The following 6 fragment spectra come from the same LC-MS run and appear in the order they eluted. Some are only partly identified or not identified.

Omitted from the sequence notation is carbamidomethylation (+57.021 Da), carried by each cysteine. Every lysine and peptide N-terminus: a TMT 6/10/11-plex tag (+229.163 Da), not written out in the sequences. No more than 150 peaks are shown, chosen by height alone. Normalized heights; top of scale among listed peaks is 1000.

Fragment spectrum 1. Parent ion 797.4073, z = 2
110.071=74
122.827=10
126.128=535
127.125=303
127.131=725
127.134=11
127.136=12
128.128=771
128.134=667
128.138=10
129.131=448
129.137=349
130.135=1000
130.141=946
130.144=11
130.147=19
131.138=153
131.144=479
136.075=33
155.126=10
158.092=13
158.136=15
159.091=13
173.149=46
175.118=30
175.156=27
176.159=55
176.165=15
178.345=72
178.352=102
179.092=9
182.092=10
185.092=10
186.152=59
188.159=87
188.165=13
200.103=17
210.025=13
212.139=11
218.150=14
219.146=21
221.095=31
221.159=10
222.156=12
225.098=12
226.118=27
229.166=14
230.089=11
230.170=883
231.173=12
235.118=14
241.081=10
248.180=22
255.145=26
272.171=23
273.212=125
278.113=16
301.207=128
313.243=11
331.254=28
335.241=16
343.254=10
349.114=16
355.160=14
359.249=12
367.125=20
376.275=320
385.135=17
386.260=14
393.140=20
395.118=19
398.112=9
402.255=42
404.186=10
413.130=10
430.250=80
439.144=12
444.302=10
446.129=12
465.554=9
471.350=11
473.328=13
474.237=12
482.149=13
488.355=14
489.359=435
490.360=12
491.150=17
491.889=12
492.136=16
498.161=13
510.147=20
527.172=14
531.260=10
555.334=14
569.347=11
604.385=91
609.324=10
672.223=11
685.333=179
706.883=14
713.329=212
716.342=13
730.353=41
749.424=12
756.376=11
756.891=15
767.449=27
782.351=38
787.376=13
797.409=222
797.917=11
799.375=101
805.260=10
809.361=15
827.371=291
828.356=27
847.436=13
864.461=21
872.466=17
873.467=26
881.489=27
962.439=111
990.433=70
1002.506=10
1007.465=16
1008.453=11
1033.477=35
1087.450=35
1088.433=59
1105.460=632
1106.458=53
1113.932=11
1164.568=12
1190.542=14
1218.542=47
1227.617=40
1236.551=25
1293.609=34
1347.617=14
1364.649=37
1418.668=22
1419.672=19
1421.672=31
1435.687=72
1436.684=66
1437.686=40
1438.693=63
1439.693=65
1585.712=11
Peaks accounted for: y1 +K 376.275; y2 +I 489.359; y3 +D 604.385; y4 +Y 767.449; y5 +N 881.489; y8 +D(-h2o)GE 1164.568; y9 +E 1293.609; b1 +A 301.207; b2 +E 430.250; b5 +D(-h2o)GE 713.329; b6 +N 827.371; b7 +Y 990.433; b8 +D 1105.460; b9 +I 1218.542; y1-NH3 359.249; y2-H2O 471.350; y5-NH3 864.461; b6-H2O 809.361; b8-H2O 1087.450; b8-NH3 1088.433; a1 273.212; a2 402.255; a5 685.333; a6 799.375; a7 962.439; a9 1190.542; precursor(2+) 797.409; int. NY 278.113; int. NYD 393.140; int. ED(-h2o)GE 413.130; imm. Y 136.075; cleaved tag 230.170; reporter 126.128; reporter 127.125; reporter 127.131; reporter 127.134; reporter 127.136; reporter 128.128; reporter 128.134; reporter 128.138; reporter 129.131; reporter 129.137; reporter 130.135; reporter 130.141; reporter 130.144; reporter 130.147; reporter 131.138; reporter 131.144; cleaved tag iso1 231.173; y2 iso1 490.360; precursor(2+) iso1 797.917; b8 iso1 1106.458
Rank 1: AED(-h2o)GENYDIK - likely / AEDGE(-h2o)NYDIK - unlikely

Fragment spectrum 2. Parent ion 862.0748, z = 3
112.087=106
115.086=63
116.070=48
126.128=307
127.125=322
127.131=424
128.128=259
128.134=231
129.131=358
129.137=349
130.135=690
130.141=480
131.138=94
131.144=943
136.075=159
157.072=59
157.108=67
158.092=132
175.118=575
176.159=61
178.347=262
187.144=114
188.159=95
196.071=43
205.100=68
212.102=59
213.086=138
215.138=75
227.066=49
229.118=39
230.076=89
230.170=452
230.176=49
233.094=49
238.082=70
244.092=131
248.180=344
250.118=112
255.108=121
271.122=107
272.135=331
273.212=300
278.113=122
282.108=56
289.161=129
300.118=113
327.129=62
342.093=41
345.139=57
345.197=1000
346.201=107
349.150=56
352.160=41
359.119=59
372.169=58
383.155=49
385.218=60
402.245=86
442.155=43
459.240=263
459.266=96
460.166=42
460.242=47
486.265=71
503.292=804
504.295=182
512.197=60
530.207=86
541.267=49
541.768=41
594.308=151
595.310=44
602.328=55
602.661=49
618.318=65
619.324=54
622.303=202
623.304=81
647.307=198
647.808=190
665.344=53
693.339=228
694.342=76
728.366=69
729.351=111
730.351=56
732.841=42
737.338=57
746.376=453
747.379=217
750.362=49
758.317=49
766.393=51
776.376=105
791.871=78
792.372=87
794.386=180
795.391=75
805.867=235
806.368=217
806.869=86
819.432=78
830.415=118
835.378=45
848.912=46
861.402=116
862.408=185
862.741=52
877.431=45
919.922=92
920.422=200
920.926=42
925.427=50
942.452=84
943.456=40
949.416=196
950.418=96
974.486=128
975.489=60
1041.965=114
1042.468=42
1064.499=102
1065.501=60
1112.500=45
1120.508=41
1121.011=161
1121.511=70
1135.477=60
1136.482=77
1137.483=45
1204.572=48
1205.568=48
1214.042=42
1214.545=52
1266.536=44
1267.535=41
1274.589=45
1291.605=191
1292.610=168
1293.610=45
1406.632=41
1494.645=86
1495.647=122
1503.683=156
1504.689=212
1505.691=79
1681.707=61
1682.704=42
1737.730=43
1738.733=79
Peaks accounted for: y1 +R 175.118; y2 +N 289.161; y3 +I 402.245; y4 +T 503.292; y5 +D 618.318; y6 +Q 746.376; y8 +ID 974.486; y10 +TE 1204.572; y11 +S 1291.605; y12 +D 1406.632; y13 +P 1503.683; y19(2+) 1120.508; b1 +N(deam) 345.197; b2 +N 459.240; b3 +Y 622.303; b4 +A 693.339; b5 +T 794.386; b6 +M 925.427; b7(2+) +R 541.267; b9(2+) +PD 647.307; b12(2+) +STE 805.867; b14(2+) +ID 919.922; y1-H2O 157.108; y1-NH3 158.092; y2-NH3 272.135; y3-NH3 385.218; y4-NH3 486.265; y6-H2O 728.366; y6-NH3 729.351; y11-NH3 1274.589; b5-H2O 776.376; b7-NH3 1064.499; a3 594.308; a4 665.344; a5 766.393; precursor(2+) 1292.610; int. TI-CO 187.144; int. TM-CO 205.100; int. PD 213.086; int. TI 215.138; int. ID 229.118; int. TM 233.094; int. DQ 244.092; int. NY-CO 250.118; int. NY 278.113; int. PDS-H2O 282.108; int. PDS 300.118; int. QDT-H2O 327.129; int. QDT 345.139; int. NYA 349.150; int. DQD 359.119; int. DQDT 460.166; int. PDSTE 530.207; imm. R-NH3 112.087; imm. Y 136.075; cleaved tag 230.170; reporter 126.128; reporter 127.125; reporter 127.131; reporter 128.128; reporter 128.134; reporter 129.131; reporter 129.137; reporter 130.135; reporter 130.141; reporter 131.138; reporter 131.144; b1 iso1 346.201; b2 iso1 460.242; y4 iso1 504.295; b7(2+) iso1 541.768; a3 iso1 595.310; y5 iso1 619.324; b3 iso1 623.304; b9(2+) iso1 647.808; b4 iso1 694.342; y6-NH3 iso1 730.351; y6 iso1 747.379; b5 iso1 795.391; b12(2+) iso1 806.368; b12(2+) iso2 806.869; b14(2+) iso1 920.422; b14(2+) iso2 920.926; y8 iso1 975.489; b7-NH3 iso1 1065.501; y10 iso1 1205.568; y13 iso1 1504.689; y13 iso2 1505.691
Rank 1: N(deam)NYATMRPDSTEIDQDTINR - probable / NN(deam)YATMRPDSTEIDQDTINR - unlikely

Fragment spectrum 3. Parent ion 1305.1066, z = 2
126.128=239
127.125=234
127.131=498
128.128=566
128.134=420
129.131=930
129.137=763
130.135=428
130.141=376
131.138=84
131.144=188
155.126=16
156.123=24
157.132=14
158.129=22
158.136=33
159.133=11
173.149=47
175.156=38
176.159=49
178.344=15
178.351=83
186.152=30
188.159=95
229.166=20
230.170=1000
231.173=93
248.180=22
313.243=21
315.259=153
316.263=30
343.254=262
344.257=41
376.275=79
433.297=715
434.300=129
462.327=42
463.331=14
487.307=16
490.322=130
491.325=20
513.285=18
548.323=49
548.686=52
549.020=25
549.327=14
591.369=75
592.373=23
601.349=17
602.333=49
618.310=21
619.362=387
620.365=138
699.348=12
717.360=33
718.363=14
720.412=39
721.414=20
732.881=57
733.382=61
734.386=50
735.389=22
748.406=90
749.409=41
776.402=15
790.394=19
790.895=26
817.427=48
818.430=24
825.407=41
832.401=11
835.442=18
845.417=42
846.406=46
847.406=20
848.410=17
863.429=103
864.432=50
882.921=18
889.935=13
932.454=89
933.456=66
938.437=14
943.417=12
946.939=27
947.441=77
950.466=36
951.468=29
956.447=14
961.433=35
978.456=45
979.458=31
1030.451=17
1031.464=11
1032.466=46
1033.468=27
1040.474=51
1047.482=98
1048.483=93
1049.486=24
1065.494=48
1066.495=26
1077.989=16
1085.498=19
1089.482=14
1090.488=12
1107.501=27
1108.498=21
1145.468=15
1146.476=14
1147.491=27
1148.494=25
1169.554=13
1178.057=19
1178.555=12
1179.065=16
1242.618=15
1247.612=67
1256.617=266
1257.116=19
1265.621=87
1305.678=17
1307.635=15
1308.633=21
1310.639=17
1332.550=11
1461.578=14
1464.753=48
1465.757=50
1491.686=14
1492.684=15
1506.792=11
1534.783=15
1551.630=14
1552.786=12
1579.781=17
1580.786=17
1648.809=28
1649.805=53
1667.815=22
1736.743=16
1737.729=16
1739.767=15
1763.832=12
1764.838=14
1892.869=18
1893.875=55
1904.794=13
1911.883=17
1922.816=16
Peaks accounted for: y1 +K 376.275; y2 +G 433.297; y3 +D 548.323; y6 +EDA 863.429; y7 +D 978.456; y8 +E 1107.501; y9 +K 1464.753; y9(2+) 732.881; y10 +D 1579.781; y10(2+) 790.394; b1 +L 343.254; b2 +F 490.322; b3 +E 619.362; b4 +E 748.406; b7 +S(ph)DD 1145.468; y4-NH3 602.333; y5-NH3 717.360; y6-H2O 845.417; y6-NH3 846.406; y7-NH3 961.433; y8-H2O 1089.482; y12-H3PO4 1763.832; b3-H2O 601.349; b5-H3PO4 817.427; b6-H3PO4 932.454; b7-H3PO4 1047.482; b10-H3PO4 1648.809; b12-H3PO4 1892.869; b12-H3PO4(2+) 946.939; a1 315.259; a2 462.327; a3 591.369; a4 720.412; int. KE 487.307; cleaved tag 230.170; reporter 126.128; reporter 127.125; reporter 127.131; reporter 128.128; reporter 128.134; reporter 129.131; reporter 129.137; reporter 130.135; reporter 130.141; reporter 131.138; reporter 131.144; cleaved tag iso1 231.173; a1 iso1 316.263; b1 iso1 344.257; y2 iso1 434.300; a2 iso1 463.331; b2 iso1 491.325; y3 iso1 549.327; a3 iso1 592.373; b3 iso1 620.365; y5-NH3 iso1 718.363; a4 iso1 721.414; y9(2+) iso1 733.382; b4 iso1 749.409; y10(2+) iso1 790.895; b5-H3PO4 iso1 818.430; y6-NH3 iso1 847.406; y6-NH3 iso2 848.410; y6 iso1 864.432; b6-H3PO4 iso1 933.456; y7 iso1 979.458; b7-H3PO4 iso1 1048.483; b7-H3PO4 iso2 1049.486; y8-H2O iso1 1090.488; y8 iso1 1108.498; b7 iso1 1146.476; y9 iso1 1465.757; y10 iso1 1580.786; b10-H3PO4 iso1 1649.805; y12-H3PO4 iso1 1764.838
Rank 1: LFEES(ph)DDKEDEDADGK - probable

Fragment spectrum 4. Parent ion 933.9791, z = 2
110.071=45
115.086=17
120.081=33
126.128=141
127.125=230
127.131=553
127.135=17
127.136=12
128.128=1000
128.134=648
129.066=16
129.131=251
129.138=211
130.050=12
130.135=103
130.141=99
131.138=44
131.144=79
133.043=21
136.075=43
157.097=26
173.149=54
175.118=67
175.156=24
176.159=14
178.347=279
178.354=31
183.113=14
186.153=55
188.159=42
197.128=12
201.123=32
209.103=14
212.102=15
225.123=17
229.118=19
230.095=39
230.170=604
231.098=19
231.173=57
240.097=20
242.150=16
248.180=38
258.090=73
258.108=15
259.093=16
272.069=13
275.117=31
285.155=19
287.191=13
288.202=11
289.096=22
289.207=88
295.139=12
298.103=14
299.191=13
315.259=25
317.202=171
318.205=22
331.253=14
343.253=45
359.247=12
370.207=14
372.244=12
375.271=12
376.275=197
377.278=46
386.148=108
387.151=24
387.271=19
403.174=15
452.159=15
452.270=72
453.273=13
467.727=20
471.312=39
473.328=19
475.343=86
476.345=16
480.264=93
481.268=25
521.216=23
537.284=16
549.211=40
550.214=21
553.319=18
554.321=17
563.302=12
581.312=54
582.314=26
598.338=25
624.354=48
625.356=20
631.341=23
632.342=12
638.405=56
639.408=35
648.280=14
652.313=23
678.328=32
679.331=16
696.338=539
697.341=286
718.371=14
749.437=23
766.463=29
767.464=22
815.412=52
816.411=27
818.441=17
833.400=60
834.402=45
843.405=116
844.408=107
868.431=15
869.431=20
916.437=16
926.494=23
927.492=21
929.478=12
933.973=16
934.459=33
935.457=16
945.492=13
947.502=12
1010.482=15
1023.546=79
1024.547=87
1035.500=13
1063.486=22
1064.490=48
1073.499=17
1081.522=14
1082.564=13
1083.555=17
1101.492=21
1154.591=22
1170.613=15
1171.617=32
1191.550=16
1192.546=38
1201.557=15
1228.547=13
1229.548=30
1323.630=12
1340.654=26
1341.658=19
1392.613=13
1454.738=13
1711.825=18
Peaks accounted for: y1 +K 376.275; y2 +V 475.343; y3 +Y 638.405; y4 +Q 766.463; y5 +C 926.494; y6 +P 1023.546; y7 +F 1170.613; b1 +S 317.202; b2 +Y 480.264; b3 +T 581.312; b4 +D 696.338; b5 +F 843.405; b8 +PCQ 1228.547; y1-NH3 359.247; y4-NH3 749.437; b3-H2O 563.302; b4-H2O 678.328; a1 289.207; a2 452.270; a3 553.319; a5 815.412; int. PCQ 386.148; int. CQY 452.159; int. PCQY 549.211; int. PCQYV 648.280; imm. F 120.081; imm. C(cam) 133.043; imm. Y 136.075; cleaved tag 230.170; reporter 126.128; reporter 127.125; reporter 127.131; reporter 127.135; reporter 127.136; reporter 128.128; reporter 128.134; reporter 129.131; reporter 129.138; reporter 130.135; reporter 130.141; reporter 131.138; reporter 131.144; cleaved tag iso1 231.173; b1 iso1 318.205; y1 iso1 377.278; int. PCQ iso1 387.151; a2 iso1 453.273; y2 iso1 476.345; b2 iso1 481.268; int. PCQY iso1 550.214; a3 iso1 554.321; b3 iso1 582.314; y3 iso1 639.408; b4-H2O iso1 679.331; b4 iso1 697.341; y4 iso1 767.464; a5 iso1 816.411; b5 iso1 844.408; y5 iso1 927.492; y6 iso1 1024.547; y7 iso1 1171.617; b8 iso1 1229.548
Rank 1: SYTDFPCQYVK picked at isotope +1 - confident

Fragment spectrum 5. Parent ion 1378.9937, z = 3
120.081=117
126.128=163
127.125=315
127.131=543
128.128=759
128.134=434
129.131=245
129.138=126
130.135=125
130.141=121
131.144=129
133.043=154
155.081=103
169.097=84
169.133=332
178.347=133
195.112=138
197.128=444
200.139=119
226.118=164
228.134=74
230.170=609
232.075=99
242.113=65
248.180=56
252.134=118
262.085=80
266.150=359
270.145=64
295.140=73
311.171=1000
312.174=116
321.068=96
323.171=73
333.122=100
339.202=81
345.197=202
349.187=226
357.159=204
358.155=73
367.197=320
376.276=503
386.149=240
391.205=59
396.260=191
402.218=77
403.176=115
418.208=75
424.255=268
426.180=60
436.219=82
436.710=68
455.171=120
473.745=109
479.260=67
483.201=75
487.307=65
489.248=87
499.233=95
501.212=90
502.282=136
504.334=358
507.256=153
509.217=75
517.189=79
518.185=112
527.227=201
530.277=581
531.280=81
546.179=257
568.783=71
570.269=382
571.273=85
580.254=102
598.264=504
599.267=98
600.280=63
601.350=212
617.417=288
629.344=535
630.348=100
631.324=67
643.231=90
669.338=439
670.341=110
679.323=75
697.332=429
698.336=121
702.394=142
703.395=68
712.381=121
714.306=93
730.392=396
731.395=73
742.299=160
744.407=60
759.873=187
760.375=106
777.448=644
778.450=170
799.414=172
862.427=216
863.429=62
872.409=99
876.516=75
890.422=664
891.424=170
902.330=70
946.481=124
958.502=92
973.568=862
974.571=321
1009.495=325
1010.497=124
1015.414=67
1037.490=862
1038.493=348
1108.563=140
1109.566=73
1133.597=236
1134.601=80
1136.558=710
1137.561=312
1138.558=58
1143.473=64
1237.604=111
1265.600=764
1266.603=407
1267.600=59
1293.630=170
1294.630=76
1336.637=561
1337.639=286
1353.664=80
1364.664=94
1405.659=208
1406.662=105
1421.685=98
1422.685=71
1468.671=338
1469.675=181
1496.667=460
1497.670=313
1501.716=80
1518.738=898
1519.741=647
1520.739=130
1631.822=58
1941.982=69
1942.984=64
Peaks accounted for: y1 +K 376.276; y2 +Q 504.334; y3 +L 617.417; y4 +C 777.448; y5 +V 876.516; y6 +P 973.568; y7 +C 1133.597; y8 +C 1293.630; y9 +A 1364.664; y10 +G 1421.685; y11 +P 1518.738; y11(2+) 759.873; y12 +I 1631.822; y15 +PVN 1941.982; b1 +D 345.197; b2 +G 402.218; b3 +Q 530.277; b4 +V 629.344; b5 +T 730.392; b6 +C 890.422; b7 +F 1037.490; b8 +V 1136.558; b9 +E 1265.600; b10 +A 1336.637; b11 +C 1496.667; y2-NH3 487.307; y11-NH3 1501.716; b5-H2O 712.381; b6-H2O 872.409; a3 502.282; a4 601.350; a5 702.394; a6 862.427; a7 1009.495; a8 1108.563; a9 1237.604; a11 1468.671; int. PG 155.081; int. PA 169.097; int. VP-CO 169.133; int. PP 195.112; int. VP 197.128; int. QV-CO 200.139; int. PGA 226.118; int. QV 228.134; int. AC 232.075; int. PAT-H2O 252.134; int. TC 262.085; int. PPA 266.150; int. PAT 270.145; int. PVN 311.171; int. CC 321.068; int. ATC 333.122; int. IPGA 339.202; int. CPV 357.159; int. PPAT 367.197; int. PGAC 386.149; int. PVNI 424.255; int. ACPP 426.180; int. PATCA 501.212; int. CCPV 517.189; int. PPATC 527.227; int. PGACC 546.179; int. PPATCA 598.264; int. PATCAV 600.280; int. PGACCP 643.231; imm. F 120.081; imm. C(cam) 133.043; cleaved tag 230.170; reporter 126.128; reporter 127.125; reporter 127.131; reporter 128.128; reporter 128.134; reporter 129.131; reporter 129.138; reporter 130.135; reporter 130.141; reporter 131.144; int. PVN iso1 312.174; b3 iso1 531.280; int. PPATCA iso1 599.267; b4 iso1 630.348; a5 iso1 703.395; b5 iso1 731.395; y11(2+) iso1 760.375; y4 iso1 778.450; a6 iso1 863.429; b6 iso1 891.424; y6 iso1 974.571; a7 iso1 1010.497; b7 iso1 1038.493; a8 iso1 1109.566; y7 iso1 1134.601; b8 iso1 1137.561; b8 iso2 1138.558; b9 iso1 1266.603; b9 iso2 1267.600; y8 iso1 1294.630; b10 iso1 1337.639; y10 iso1 1422.685; a11 iso1 1469.675; b11 iso1 1497.670; y11 iso1 1519.741; y11 iso2 1520.739; y15 iso1 1942.984
Rank 1: DGQVTCFVEACPPATCAVPVNIPGACCPVCLQK picked at isotope +1 - probable / DGQVTCFVEACPPATCAVPVN(deam)IPGACCPVCLQK - unlikely

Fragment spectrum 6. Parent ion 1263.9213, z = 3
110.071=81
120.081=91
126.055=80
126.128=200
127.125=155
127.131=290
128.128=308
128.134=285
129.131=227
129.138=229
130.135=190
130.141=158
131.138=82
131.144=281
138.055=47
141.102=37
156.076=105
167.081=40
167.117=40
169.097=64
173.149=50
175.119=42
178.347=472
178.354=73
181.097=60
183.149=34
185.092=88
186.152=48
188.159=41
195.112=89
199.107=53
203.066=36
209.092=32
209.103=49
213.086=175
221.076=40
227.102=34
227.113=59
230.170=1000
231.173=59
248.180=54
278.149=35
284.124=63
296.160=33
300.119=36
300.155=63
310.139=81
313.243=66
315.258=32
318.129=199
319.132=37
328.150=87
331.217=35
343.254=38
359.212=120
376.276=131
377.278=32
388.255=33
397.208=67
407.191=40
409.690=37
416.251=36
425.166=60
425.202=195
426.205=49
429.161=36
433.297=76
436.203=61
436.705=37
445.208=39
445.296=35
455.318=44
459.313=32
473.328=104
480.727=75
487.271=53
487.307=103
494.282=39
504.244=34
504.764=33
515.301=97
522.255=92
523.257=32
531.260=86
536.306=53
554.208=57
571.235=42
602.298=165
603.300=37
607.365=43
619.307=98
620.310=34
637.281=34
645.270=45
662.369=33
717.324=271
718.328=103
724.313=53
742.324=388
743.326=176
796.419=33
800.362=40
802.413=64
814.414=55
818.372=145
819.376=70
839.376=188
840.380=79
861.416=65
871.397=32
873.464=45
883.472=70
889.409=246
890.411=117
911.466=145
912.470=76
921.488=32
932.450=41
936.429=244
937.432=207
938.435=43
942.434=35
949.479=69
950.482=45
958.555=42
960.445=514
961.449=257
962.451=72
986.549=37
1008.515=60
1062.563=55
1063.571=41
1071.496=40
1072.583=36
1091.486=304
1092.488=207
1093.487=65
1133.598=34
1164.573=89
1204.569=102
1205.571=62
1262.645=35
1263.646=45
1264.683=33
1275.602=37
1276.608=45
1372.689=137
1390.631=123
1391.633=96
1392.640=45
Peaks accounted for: y2 +DS 221.076; y3 +P 318.129; y6 +PTE 645.270; y7 +P 742.324; y8 +P 839.376; y9 +P 936.429; b1 +E 359.212; b2 +Q 487.271; b3 +D 602.298; b4 +D 717.324; b5 +T 818.372; b6 +A 889.409; b7 +A 960.445; b8 +M 1091.486; b9 +L 1204.569; b10 +A 1275.602; b11 +D 1390.631; y2-H2O 203.066; y3-H2O 300.119; y4-H2O 429.161; y7-H2O 724.313; b5-H2O 800.362; b6-H2O 871.397; b7-H2O 942.434; a1 331.217; a6 861.416; a7 932.450; int. PPT-H2O 278.149; int. PPT 296.160; int. LAD 300.155; int. PTE-H2O 310.139; int. PTE 328.150; int. PPTE 425.202; int. PPPTE 522.255; int. PPPPTE 619.307; int. PPTEPD 637.281; imm. F 120.081; cleaved tag 230.170; reporter 126.128; reporter 127.125; reporter 127.131; reporter 128.128; reporter 128.134; reporter 129.131; reporter 129.138; reporter 130.135; reporter 130.141; reporter 131.138; reporter 131.144; cleaved tag iso1 231.173; y3 iso1 319.132; int. PPTE iso1 426.205; int. PPPTE iso1 523.257; b3 iso1 603.300; int. PPPPTE iso1 620.310; b4 iso1 718.328; y7 iso1 743.326; b5 iso1 819.376; y8 iso1 840.380; b6 iso1 890.411; y9 iso1 937.432; y9 iso2 938.435; b7 iso1 961.449; b7 iso2 962.451; b8 iso1 1092.488; b8 iso2 1093.487; b9 iso1 1205.571; b10 iso1 1276.608; b11 iso1 1391.633; b11 iso2 1392.640
Rank 1: EQDDTAAMLADFIDCPP(ox)DDEKPPPPTEPDS picked at isotope +2 - possible / EQDDTAAMLADFIDCP(ox)PDDEKPPPPTEPDS picked at isotope +2 - possible

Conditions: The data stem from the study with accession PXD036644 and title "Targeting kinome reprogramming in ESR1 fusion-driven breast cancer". Species listed for the study: Homo sapiens and Mus musculus. Experimental condition: material: patient-derived xenograft tumor; clinical group: ER-positive breast cancer; fraction: 05. The enzyme used for digestion was trypsin. Spectra from LTQ Orbitrap, fragmentation method HCD.